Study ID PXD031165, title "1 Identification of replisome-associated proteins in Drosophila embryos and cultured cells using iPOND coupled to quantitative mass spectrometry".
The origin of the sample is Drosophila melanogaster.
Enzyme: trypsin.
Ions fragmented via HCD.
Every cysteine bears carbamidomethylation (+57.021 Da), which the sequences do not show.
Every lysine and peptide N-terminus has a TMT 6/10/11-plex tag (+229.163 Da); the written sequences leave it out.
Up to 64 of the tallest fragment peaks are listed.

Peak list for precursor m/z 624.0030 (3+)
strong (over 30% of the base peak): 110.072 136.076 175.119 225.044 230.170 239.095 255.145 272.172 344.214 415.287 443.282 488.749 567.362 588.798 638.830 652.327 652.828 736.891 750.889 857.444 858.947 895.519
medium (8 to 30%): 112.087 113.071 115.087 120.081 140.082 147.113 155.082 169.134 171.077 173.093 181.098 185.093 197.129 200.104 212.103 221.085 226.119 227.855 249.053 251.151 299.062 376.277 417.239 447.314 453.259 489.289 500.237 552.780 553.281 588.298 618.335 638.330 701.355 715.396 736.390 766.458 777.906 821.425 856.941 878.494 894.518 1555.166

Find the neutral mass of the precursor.
That works out to 1868.987 Da: (m/z − 1.00728) × 3.

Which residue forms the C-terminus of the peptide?
Residue: arginine (R).

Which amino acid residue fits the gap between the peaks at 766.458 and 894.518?
A difference of 128.060 is observed; it matches glutamine (Q), residue mass 128.059.

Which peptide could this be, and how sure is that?
STASREDQAQPVVPR - near certain, 99%

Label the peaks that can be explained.
| m/z | ion |
|---|---|
| 112.087 | Imm-R-NH3 |
| 175.119 | y1 |
| 230.170 | whole tag |
| 255.145 | y2-NH3 |
| 272.172 | y2 |
| 488.749 | b7++ |
| 489.289 | b3 |
| 552.780 | b8++ |
| 553.281 | b8++ 13C |
| 567.362 | y5 |
| 588.298 | b9++ |
| 588.798 | b9++ 13C |
| 618.335 | prec-NH3+++ |
| 652.327 | b10++ |
| 715.396 | b5-NH3 |
| 766.458 | y7 |
| 894.518 | y8 |
| 895.519 | y8 13C |

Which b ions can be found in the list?
b3, b7, b8, b9 and b10.

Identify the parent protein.
EG:100G10.6 protein (Lint-O, O76866), residues 258 to 272.